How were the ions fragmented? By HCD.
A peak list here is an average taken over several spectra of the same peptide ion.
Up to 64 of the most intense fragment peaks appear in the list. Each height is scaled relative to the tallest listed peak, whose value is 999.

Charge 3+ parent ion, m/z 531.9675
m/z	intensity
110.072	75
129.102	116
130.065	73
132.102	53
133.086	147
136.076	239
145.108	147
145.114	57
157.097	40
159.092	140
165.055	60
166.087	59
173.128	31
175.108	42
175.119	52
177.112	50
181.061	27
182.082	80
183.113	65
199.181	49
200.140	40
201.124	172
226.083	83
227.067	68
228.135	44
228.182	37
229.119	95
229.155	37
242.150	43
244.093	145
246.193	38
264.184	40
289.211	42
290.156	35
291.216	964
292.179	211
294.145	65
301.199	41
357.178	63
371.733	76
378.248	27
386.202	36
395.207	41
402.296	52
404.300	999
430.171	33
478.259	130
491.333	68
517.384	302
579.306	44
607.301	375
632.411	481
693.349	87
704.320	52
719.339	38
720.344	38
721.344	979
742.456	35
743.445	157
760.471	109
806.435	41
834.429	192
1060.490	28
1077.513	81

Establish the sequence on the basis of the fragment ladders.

With a charge of 3+, the precursor at m/z 531.9675 amounts to 1592.881 Da as a neutral molecule.

Reading from the C-terminal end, the y series starts at water plus a proton (19.018):
y1 291.216: +272.198 = K(+144.10)
y2 404.300: +113.084 = L/I
y3 517.384: +113.084 = L/I
y4 632.411: +115.027 = D
y5 760.471: +128.060 = Q
From the end of the y ladder to the whole peptide (MH+): 833.42 = an unassigned stretch

Reading from the N-terminal end, the b series starts at a proton (1.007):
b1 292.179: +291.172 = F with the terminal +144.10
b2 478.259: +186.080 = W
b3 607.301: +129.042 = E
b4 721.344: +114.043 = N
b5 834.429: +113.085 = L/I
b7 1077.513: +243.084 = possibly D + Q, or E + N, or G + W (order not shown)
The gap from the last b ion to the whole peptide (MH+, less water) is 498.36, which corresponds to an unassigned stretch

The spectrum is assigned to (itraq4)-FWENIQDILK(itraq4), calculated mass 1592.881 Da. These steps cannot tell L from I.

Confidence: 99%
Ion assignments: y1 +K(itraq4) = 291.216 | y2 +L = 404.300 | y3 +I = 517.384 | y4 +D = 632.411 | y5 +Q = 760.471 | b1 +(itraq4)-F = 292.179 | b2 +W = 478.259 | b3 +E = 607.301 | b4 +N = 721.344 | b5 +I = 834.429 | b7 +QD = 1077.513 | y5-H2O = 742.456 | y5-NH3 = 743.445 | y5-H2O++ = 371.733 | b4-NH3 = 704.320 | b7-NH3 = 1060.490 | a1 = 264.184 | a3 = 579.306 | a4 = 693.349 | a5 = 806.435 | NI-CO internal = 200.140 | DI-CO internal = 201.124 | EN-H2O internal = 226.083 | NI internal = 228.135 | DI internal = 229.119 | IQ internal = 242.150 | EN internal = 244.093 | ENI internal = 357.178 | WEN internal = 430.171 | imm(W) = 159.092 | intact tag = 145.108